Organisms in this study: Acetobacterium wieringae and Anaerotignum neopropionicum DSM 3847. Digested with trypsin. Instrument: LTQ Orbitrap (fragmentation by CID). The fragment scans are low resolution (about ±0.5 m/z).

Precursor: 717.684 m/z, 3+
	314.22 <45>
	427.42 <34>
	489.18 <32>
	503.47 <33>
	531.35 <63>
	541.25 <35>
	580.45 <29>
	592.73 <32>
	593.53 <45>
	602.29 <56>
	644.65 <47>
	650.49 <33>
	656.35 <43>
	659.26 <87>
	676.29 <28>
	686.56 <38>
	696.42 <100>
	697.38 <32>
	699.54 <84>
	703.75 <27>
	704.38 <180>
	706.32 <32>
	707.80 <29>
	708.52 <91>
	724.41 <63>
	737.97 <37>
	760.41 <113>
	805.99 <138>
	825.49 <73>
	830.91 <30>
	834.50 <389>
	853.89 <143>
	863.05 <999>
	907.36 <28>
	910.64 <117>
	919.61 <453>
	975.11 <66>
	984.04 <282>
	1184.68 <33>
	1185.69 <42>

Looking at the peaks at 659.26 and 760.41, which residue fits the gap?
A gap of 101.15 fits threonine (T), residue mass 101.05.

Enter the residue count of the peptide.
Number of residues: 21.

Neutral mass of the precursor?
(m/z − 1.00728) × 3 = 2150.030 Da.

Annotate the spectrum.
489.18 y5; 659.26 y7 +GI; 760.41 y8 +T; 907.36 y9 +M(+15.99); 724.41 y14^2+; 805.99 y15^2+ +Y; 834.50 y16^2+ +G; 863.05 y17^2+ +G; 919.61 y18^2+ +L; 984.04 y19^2+ +E; 314.22 b3 +ALE; 541.25 b6 +LGG; 704.38 b7 +Y; 696.42 b13^2+; 825.49 y16-H2O^2+; 853.89 y17-H2O^2+; 910.64 y18-H2O^2+; 975.11 y19-H2O^2+; 737.97 b14-H2O^2+

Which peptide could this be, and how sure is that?
ALELGGYPEDKAM(+15.99)TGINGGNK (0.99)

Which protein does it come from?
Hydroxylamine reductase (hcp, A0A5D0WW18, Acetobacterium wieringae), residues 319 to 339.

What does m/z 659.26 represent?
Peak m/z 659.26 -> y7: the last 7 residues (GINGGNK), charge 1+.